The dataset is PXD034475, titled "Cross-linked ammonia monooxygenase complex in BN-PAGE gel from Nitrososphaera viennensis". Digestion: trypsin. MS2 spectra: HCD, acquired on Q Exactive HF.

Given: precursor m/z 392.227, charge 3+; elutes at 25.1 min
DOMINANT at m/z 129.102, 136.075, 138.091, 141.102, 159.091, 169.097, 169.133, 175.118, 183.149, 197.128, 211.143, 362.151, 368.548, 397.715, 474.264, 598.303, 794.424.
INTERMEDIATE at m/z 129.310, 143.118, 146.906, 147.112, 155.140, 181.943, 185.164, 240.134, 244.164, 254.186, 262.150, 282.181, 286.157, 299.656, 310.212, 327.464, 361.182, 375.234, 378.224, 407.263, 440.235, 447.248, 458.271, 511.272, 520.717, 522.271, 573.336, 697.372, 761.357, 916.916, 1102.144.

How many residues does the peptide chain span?
11 amino acid residues.

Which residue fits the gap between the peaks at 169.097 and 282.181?
For a gap of 113.084, the match is leucine or isoleucine (L/I), with residue mass 113.084.

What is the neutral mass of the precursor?
In daltons, 1173.659, from (m/z − 1.00728) × 3.

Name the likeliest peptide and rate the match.
APIVPVSAQHR, very high

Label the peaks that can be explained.
175.118 y1
440.235 y3
511.272 y4
598.303 y5
299.656 y5++
697.372 y6
794.424 y7
397.715 y7++
447.248 y8++
368.548 y10+++
169.097 b2
282.181 b3
141.102 a2
254.186 a3
169.133 VP-CO internal
183.149 PI-CO internal
197.128 VP internal
211.143 PI internal
310.212 PIV internal
407.263 PIVP internal